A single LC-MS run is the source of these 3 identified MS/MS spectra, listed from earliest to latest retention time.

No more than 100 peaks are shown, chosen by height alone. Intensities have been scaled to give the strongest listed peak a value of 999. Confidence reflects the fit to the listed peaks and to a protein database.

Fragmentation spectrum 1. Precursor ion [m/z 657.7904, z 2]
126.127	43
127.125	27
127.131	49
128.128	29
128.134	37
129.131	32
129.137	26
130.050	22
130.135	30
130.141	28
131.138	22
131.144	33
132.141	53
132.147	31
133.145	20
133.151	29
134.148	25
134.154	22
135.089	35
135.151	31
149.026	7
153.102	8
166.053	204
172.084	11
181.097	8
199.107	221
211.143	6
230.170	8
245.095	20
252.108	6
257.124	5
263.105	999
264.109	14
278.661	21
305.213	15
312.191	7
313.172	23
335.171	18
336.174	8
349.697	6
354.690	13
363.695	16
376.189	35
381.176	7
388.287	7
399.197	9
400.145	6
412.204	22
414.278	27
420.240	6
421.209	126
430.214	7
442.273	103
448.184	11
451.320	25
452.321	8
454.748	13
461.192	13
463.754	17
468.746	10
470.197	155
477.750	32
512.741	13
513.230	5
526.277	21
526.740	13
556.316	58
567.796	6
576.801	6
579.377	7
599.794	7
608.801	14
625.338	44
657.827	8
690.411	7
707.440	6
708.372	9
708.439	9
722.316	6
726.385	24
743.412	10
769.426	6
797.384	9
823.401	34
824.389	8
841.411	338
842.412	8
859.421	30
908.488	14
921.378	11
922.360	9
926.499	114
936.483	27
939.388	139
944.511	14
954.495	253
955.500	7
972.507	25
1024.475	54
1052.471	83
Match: [+304.2071]-HNS[+79.9663]TDLPM[+15.9949]
P(correct): 0.98
Modifications: a TMTpro tag on the N-terminus, phosphorylation on S3 and oxidation on M8; Mass error: +1.1 ppm; Protein match: Fibroblast growth factor receptor substrate 2 (FRS2, Q8WU20); Protein's organism: Homo sapiens
Explained peaks: reporter 126.127, reporter 127.125, reporter 127.131, reporter 128.128, reporter 128.134, reporter 129.131, reporter 129.137, reporter 130.135, reporter 130.141, reporter 131.138, reporter 131.144, reporter 132.141, reporter 132.147, reporter 133.145, reporter 133.151, reporter 134.148, reporter 134.154, reporter 135.151, y1+ 166.053, y2-CH4SO+ 199.107, internal LP 211.143, y2-H2O+ 245.095, y2+ 263.105, y2+ iso1 264.109, intact tag 305.213, y3-CH4SO+ 312.191, b4-H3PO4++ 363.695, y3+ 376.189, a1+ 414.278, b5-H3PO4++ 421.209, b1+ 442.273, b5-H2O++ 461.192, b5++ 470.197, b6-H3PO4++ 477.750, b7-H3PO4++ 526.277, b6++ 526.740, b2+ 556.316, precursor-H3PO4++ 608.801, b3-H3PO4+ 625.338, b4-H3PO4+ 726.385, b5-H3PO4+ 841.411, b5-H3PO4+ iso1 842.412, b5-H2O+ 921.378, b5-NH3+ 922.360, b5+ 939.388, b6-H3PO4+ 954.495, b6-H3PO4+ iso1 955.500, a6+ 1024.475, b6+ 1052.471

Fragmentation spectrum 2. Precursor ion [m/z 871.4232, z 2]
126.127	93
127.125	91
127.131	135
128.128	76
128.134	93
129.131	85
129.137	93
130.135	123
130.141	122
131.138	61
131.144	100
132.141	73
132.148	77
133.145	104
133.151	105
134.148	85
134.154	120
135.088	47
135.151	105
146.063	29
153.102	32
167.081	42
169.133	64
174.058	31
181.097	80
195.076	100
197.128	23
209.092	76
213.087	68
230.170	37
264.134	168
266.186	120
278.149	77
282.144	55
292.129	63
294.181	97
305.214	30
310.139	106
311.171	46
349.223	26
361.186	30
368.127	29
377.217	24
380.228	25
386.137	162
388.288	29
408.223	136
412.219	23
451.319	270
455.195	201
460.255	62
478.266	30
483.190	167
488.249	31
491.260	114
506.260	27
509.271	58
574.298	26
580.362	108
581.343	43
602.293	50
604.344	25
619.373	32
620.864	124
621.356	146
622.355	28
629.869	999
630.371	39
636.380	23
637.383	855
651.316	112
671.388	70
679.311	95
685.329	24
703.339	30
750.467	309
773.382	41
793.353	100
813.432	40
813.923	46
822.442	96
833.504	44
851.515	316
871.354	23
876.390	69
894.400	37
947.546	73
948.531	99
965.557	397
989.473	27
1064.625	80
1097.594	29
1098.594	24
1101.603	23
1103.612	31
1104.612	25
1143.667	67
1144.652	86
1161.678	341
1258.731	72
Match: [+42.0106]-MET[+79.9663]PPVNTIGEK[+304.2071]
P(correct): 0.99
Modifications: acetylation on the N-terminus, phosphorylation on T3 and a TMTpro tag on K12; Mass error: -0.7 ppm; Protein match: FK506-binding protein-like (FKBPL, Q9UIM3); Protein's organism: Homo sapiens
Explained peaks: reporter 126.127, reporter 127.125, reporter 127.131, reporter 128.128, reporter 128.134, reporter 129.131, reporter 129.137, reporter 130.135, reporter 130.141, reporter 131.138, reporter 131.144, reporter 132.141, reporter 132.148, reporter 133.145, reporter 133.151, reporter 134.148, reporter 134.154, reporter 135.151, a1+ 146.063, internal PV-CO 169.133, b1+ 174.058, internal PV 197.128, internal PPV 294.181, intact tag 305.214, internal PVN 311.171, b3-H3PO4+ 386.137, internal PPVN 408.223, internal PVNT 412.219, y1+ 451.319, b4-H3PO4+ 483.190, internal PPVNT 509.271, y2+ 580.362, y8++ 581.343, y3-H2O+ 619.373, y9-H2O++ 620.864, y9-NH3++ 621.356, internal PPVNTI 622.355, y9++ 629.869, y9++ iso1 630.371, y3+ 637.383, y10-H3PO4++ 671.388, b6-H3PO4+ 679.311, y4+ 750.467, b7-H3PO4+ 793.353, y5-H2O+ 833.504, y5+ 851.515, b8-H3PO4+ 894.400, y6-H2O+ 947.546, y6-NH3+ 948.531, y6+ 965.557, y7+ 1064.625, y8-H2O+ 1143.667, y8-NH3+ 1144.652, y8+ 1161.678, y9+ 1258.731

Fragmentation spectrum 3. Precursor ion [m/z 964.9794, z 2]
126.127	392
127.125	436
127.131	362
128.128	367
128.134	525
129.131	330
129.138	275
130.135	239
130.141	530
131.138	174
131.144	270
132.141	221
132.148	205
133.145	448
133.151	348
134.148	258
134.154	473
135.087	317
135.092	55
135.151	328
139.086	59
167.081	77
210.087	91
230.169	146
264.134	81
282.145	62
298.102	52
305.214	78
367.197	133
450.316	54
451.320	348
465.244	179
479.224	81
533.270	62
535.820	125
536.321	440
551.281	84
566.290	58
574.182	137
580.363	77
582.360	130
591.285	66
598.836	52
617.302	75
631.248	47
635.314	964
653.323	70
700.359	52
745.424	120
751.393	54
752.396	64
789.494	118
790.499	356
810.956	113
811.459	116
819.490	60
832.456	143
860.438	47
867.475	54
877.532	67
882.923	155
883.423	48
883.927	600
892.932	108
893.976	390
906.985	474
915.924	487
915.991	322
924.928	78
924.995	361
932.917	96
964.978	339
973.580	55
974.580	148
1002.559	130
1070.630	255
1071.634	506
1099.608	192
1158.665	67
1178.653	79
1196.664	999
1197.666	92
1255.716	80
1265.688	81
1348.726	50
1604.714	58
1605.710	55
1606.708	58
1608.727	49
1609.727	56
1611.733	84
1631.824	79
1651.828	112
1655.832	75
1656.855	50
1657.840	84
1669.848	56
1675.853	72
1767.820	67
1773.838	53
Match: [+304.2071]-C[+57.0215]TS[+79.9663]PPGLSYMK[+304.2071]
P(correct): 0.99
Modifications: a TMTpro tag on the N-terminus, carbamidomethylation on C1, phosphorylation on S3 and a TMTpro tag on K11; Mass error: +0.4 ppm; Protein match: Protein Shroom2 (SHROOM2, Q13796); Protein's organism: Homo sapiens
Explained peaks: reporter 126.127, reporter 127.125, reporter 127.131, reporter 128.128, reporter 128.134, reporter 129.131, reporter 129.138, reporter 130.135, reporter 130.141, reporter 131.138, reporter 131.144, reporter 132.141, reporter 132.148, reporter 133.145, reporter 133.151, reporter 134.148, reporter 134.154, reporter 135.151, intact tag 305.214, y1+ 451.320, b1+ 465.244, b2+ 566.290, y2+ 582.360, y8++ 598.836, b3-H3PO4+ 635.314, y3+ 745.424, y4+ 832.456, precursor-H3PO4++ 915.991, precursor++ 964.978, y6+ 1002.559, y7+ 1099.608, y8-H2O+ 1178.653, y8+ 1196.664, y8+ iso1 1197.666, y9-H3PO4+ 1265.688

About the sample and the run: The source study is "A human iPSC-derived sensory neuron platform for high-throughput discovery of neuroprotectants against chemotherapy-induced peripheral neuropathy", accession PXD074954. Sample origin: Homo sapiens. SDS lysis, reduction/alkylation, methanol/chloroform precipitation, Lys-C/trypsin digestion, Fe-NTA phosphopeptide enrichment, TMTpro 18plex labelling, high-pH reversed-phase fractionation into 24 fractions, LC-MS/MS on Orbitrap Ascend. Sample conditions: run type: fraction series; extract: Fe-NTA phosphopeptide enrichment; fraction: 7. Proteins were digested with trypsin. How were the spectra acquired? On Orbitrap Ascend, using HCD.